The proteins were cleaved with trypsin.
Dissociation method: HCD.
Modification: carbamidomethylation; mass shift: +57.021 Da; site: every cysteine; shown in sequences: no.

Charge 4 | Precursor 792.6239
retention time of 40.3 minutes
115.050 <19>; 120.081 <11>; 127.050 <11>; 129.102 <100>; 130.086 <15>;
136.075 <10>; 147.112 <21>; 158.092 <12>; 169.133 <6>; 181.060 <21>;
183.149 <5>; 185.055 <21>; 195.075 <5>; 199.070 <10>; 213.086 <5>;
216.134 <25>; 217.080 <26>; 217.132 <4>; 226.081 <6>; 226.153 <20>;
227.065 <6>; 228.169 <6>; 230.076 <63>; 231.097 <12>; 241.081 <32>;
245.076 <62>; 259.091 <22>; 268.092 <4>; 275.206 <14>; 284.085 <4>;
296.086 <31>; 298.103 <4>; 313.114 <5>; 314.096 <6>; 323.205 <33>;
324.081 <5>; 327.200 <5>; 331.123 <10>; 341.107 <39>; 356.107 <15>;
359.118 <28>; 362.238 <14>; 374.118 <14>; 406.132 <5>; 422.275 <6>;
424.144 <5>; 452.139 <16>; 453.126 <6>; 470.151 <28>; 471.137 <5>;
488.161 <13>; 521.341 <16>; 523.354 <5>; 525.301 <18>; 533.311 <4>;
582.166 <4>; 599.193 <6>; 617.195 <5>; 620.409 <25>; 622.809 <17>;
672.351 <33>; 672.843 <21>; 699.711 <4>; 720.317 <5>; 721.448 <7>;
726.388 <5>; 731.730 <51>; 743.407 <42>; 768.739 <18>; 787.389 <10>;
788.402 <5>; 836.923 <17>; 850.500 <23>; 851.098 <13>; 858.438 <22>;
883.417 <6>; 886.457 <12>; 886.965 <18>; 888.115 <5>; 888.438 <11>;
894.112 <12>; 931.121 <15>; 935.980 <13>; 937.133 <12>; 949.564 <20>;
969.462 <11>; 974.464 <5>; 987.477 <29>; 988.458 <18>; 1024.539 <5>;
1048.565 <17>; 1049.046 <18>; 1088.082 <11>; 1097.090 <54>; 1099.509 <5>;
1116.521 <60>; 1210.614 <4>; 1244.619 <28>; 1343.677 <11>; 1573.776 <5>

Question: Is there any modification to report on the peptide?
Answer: The answer is no.

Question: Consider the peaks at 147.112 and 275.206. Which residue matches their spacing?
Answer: Delta = 128.094; match: lysine (K) (residue mass 128.095).

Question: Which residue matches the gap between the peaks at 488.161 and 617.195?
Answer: The difference is 129.034, which corresponds to glutamate (E), residue mass 129.043.

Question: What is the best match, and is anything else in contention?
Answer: GGDEEENDEPPKVVVTEVKEEDAFYSKK, probability 99%

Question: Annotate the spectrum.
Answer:
115.05: b2
120.08: F immonium
129.10: y1-H2O
130.09: y1-NH3
136.08: Y immonium
147.11: y1
213.09: int. TE-H2O
216.13: int. SK
217.08: int. DE-CO
226.15: int. PK
227.07: int. DE-H2O
228.17: int. KV
230.08: b3
231.10: int. TE
241.08: int. EE-H2O
245.08: int. DE
259.09: int. EE
275.21: y2
323.21: int. PPK
331.12: a4
341.11: b4-H2O
356.11: int. DEE-H2O
359.12: b4
362.24: y3
374.12: int. DEE
422.28: int. PPKV
470.15: b5-H2O
488.16: b5
521.34: int. PPKVV
525.30: y4
599.19: b6-H2O
617.20: b6
620.41: int. PPKVVV
622.81: y10++
672.35: y11++
726.39: y6-NH3
731.73: y19+++
743.41: y6
787.39: y13++
836.92: y14++
851.10: y22+++
858.44: y7
886.46: y15++
886.97: y15++ iso1
894.11: y23+++
935.98: y16++
937.13: y24+++
969.46: y8-H2O
987.48: y8
1048.57: y18++
1088.08: y19-H2O++
1097.09: y19++
1116.52: y9
1210.61: y21-NH3++
1244.62: y10
1343.68: y11
1573.78: y13

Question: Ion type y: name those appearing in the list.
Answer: y1, y2, y3, y4, y6, y7, y8, y9, y10, y11, y13, y14, y15, y16, y18, y19, y22, y23 and y24.